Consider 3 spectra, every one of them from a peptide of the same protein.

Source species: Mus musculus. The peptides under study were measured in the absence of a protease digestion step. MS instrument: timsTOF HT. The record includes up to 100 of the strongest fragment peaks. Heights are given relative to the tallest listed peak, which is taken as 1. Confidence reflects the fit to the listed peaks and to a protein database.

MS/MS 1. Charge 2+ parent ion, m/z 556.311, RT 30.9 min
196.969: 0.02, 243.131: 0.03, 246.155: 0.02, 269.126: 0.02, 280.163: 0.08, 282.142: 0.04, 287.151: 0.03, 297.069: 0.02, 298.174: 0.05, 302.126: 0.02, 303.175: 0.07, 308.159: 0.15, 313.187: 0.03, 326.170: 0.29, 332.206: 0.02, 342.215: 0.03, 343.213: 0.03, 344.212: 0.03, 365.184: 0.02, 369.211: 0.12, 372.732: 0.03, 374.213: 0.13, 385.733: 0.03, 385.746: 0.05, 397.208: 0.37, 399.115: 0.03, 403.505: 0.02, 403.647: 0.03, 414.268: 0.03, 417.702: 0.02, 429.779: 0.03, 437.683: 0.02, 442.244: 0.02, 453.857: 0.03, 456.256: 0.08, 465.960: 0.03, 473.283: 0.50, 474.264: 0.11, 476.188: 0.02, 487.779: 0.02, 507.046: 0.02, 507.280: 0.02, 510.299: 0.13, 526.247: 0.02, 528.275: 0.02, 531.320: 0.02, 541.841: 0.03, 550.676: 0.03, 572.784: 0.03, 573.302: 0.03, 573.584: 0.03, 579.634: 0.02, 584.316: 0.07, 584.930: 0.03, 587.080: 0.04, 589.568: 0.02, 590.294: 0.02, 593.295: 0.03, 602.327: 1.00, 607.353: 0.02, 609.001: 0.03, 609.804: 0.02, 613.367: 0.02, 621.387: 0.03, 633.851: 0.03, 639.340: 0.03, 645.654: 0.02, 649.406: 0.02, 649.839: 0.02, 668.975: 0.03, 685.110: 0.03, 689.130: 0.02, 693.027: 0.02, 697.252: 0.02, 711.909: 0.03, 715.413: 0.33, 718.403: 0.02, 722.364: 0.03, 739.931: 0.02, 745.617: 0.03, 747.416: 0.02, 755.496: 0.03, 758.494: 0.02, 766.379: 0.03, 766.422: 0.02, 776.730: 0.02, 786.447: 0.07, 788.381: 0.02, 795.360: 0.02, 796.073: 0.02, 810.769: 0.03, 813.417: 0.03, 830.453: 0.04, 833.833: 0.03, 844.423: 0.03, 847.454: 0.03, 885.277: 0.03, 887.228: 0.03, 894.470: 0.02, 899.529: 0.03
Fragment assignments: y2 +RQ 303.175, y3 +A 374.213, y4 +V 473.283, y5 +E 602.327, y6 +L 715.413, y7 +A 786.447, y8 +L 899.529, b3 +[Gln->pyro-Glu]-QTL 326.170, b4 +A 397.208, b5 +L 510.299, b6 +E 639.340, y4-NH3 456.256, y5-H2O 584.316, b3-H2O 308.159, b9-H2O++ 474.264, a3 298.174, a4 369.211
Proposed sequence: [Gln->pyro-Glu]-QTLALEVARQ
Probability: 99%

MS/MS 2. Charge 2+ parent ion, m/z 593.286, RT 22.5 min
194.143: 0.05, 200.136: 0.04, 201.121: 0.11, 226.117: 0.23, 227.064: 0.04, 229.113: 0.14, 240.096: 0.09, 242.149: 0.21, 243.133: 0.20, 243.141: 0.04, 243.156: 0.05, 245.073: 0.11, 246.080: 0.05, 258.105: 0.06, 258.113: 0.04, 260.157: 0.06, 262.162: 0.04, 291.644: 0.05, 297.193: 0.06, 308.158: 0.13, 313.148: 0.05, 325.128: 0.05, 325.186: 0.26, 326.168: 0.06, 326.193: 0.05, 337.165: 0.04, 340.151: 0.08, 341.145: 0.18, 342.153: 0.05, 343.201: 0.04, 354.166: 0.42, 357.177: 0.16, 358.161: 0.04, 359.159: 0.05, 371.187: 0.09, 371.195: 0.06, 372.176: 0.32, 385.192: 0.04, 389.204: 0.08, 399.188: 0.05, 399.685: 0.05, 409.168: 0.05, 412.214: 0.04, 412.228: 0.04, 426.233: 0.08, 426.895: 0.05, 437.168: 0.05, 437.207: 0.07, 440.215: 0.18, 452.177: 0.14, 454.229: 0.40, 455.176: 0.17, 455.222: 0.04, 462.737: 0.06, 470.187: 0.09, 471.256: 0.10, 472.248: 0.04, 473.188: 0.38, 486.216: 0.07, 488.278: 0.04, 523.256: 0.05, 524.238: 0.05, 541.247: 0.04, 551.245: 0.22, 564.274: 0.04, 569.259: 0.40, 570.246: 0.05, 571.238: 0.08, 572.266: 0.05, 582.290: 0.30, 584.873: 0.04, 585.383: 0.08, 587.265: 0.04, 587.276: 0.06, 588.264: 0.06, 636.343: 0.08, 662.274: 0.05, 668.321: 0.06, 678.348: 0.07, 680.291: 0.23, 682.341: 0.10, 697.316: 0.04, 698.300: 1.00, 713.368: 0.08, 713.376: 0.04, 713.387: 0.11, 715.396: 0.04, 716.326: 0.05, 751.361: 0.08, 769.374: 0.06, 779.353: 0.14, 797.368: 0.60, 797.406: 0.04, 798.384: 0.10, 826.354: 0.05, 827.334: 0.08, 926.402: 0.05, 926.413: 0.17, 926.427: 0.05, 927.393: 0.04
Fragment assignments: y3 +EQL 389.204, y4 +V 488.278, y6 +PQ 713.387, b3 +EVE 358.161, b4 +D 473.188, b5 +P 570.246, b6 +Q 698.300, b7 +V 797.368, b8 +E 926.413, y2-H2O 242.149, y2-NH3 243.133, y3-H2O 371.195, y3-NH3 372.176, b3-H2O 340.151, b4-H2O 455.176, b6-H2O 680.291, b7-H2O 779.353, a2 201.121, a7 769.374, PQV internal 325.186, DPQ internal 341.145, QVE internal 357.177, DPQV internal 440.215, PQVE internal 454.229, EDPQ internal 470.187, PQVEQ internal 582.290
Proposed sequence: EVEDPQVEQL
Probability: 99%

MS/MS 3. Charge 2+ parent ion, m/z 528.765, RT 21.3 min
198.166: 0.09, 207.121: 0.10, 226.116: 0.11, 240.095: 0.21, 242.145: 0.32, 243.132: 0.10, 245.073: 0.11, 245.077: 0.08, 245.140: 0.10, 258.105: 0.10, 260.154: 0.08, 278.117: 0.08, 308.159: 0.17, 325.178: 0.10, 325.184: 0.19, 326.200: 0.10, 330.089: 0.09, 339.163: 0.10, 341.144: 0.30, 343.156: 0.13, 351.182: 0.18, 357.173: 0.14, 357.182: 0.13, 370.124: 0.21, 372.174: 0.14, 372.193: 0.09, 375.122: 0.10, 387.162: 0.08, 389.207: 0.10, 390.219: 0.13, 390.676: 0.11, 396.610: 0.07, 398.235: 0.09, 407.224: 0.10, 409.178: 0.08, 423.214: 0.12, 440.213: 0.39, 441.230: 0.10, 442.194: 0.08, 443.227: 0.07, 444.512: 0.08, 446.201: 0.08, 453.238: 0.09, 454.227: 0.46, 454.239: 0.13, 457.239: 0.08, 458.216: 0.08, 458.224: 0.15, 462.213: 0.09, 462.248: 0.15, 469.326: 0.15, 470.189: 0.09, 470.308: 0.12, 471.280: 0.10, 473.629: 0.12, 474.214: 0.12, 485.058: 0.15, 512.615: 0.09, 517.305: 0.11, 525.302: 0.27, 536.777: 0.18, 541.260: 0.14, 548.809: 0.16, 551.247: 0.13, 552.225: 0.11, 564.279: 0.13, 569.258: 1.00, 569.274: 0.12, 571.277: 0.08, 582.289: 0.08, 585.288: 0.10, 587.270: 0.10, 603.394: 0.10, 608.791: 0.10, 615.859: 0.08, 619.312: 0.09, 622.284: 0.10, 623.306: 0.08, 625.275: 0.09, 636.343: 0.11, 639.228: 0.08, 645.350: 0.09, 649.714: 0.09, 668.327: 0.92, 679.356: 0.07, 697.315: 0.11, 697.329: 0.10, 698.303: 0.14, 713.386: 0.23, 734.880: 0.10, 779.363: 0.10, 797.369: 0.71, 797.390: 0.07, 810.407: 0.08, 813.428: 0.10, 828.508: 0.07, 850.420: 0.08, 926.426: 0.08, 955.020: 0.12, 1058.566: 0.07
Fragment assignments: y3 +EQL 389.207, y6 +PQV 713.386, b5 569.258, b6 +V 668.327, b7 +E 797.369, y2-NH3 243.132, y3-NH3 372.174, y7-H2O 810.407, b5-H2O 551.247, b7-H2O 779.363, a5 541.260, DPQ internal 341.144, DPQV internal 440.213, EDPQ internal 470.189, PQVEQ internal 582.289
Proposed sequence: VEDPQVEQL
Probability: 95%

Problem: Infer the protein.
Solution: Insulin-1 (Ins1, P01325).

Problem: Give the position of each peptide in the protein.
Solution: EVEDPQVEQL (57-66), VEDPQVEQL (58-66), QTLALEVARQ (76-85).

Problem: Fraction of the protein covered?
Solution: The peptides include 20 of the 108 residues of the protein (19%).